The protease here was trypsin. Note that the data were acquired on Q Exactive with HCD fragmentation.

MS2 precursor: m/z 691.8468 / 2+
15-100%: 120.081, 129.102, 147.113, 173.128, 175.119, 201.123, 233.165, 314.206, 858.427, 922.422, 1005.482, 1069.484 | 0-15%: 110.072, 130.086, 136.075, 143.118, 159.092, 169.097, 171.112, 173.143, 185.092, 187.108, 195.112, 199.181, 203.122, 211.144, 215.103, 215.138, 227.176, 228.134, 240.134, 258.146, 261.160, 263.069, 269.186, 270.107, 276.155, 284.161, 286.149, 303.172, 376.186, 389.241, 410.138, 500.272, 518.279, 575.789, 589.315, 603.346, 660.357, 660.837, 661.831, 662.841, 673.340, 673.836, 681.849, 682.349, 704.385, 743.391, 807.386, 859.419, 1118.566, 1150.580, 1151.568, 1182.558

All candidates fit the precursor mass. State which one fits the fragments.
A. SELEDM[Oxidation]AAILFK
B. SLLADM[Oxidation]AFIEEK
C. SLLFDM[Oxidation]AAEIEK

Pick C, SLLFDM[Oxidation]AAEIEK.

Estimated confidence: 99%
Annotated peaks: y1+ at 147.113; y2+ at 276.155; y3+ at 389.241; y4+ at 518.279; y5+ at 589.315; y6+ at 660.357; y7+ at 807.386; y8+ at 922.422; y9+ at 1069.484; y10+ at 1182.558; b2+ at 201.123; b3+ at 314.206; y1-H2O+ at 129.102; y1-NH3+ at 130.086; y2-H2O+ at 258.146; y4-H2O+ at 500.272; y7-CH4SO+ at 743.391; y9-CH4SO+ at 1005.482; y10-CH4SO+ at 1118.566; a2+ at 173.128; int(LL-CO) at 199.181; int(LL) at 227.176; int(LF-CO) at 233.165; int(LF) at 261.160; int(DM[Oxidation]) at 263.069; int(LFD) at 376.186; int(FDM[Oxidation]) at 410.138; imm(F) at 120.081